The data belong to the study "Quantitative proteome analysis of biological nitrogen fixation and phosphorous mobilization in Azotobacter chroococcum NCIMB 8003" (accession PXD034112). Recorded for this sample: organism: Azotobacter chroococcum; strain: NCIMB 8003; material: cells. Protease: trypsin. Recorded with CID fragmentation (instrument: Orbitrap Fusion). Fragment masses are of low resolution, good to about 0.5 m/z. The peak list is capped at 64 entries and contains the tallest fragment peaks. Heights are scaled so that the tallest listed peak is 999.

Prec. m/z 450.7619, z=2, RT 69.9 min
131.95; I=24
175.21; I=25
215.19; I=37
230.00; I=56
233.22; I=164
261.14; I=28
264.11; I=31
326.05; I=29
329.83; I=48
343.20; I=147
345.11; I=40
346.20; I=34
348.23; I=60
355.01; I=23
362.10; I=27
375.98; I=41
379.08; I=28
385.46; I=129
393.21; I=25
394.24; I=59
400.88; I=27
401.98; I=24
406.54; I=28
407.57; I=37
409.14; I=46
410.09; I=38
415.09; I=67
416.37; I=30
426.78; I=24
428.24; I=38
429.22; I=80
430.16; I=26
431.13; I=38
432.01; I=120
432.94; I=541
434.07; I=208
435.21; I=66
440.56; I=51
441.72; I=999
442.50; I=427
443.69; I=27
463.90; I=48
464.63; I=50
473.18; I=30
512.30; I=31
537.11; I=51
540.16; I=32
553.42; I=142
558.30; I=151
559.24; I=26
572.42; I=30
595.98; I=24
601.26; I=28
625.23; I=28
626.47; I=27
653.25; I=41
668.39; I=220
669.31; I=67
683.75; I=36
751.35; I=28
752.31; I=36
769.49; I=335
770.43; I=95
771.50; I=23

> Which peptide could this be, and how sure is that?
TQLPLDTL (prob. 99%)

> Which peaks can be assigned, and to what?
  233.22 y2
  348.23 y3
  558.30 y5
  343.20 b3
  553.42 b5
  668.39 b6
  769.49 b7
  215.19 y2-H2O
  751.35 b7-H2O
  441.72 precursor-H2O^2
  559.24 y5 M+1
  669.31 b6 M+1
  770.43 b7 M+1

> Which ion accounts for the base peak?
The peak at m/z 441.72 belongs to precursor-H2O^2, i.e. the whole peptide after loss of water.

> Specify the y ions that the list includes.
y2, y3 and y5.

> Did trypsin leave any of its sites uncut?
Missed cleavages: none.

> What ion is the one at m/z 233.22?
The signal at m/z 233.22 corresponds to y2, namely the last 2 residues (TL), charge 1+.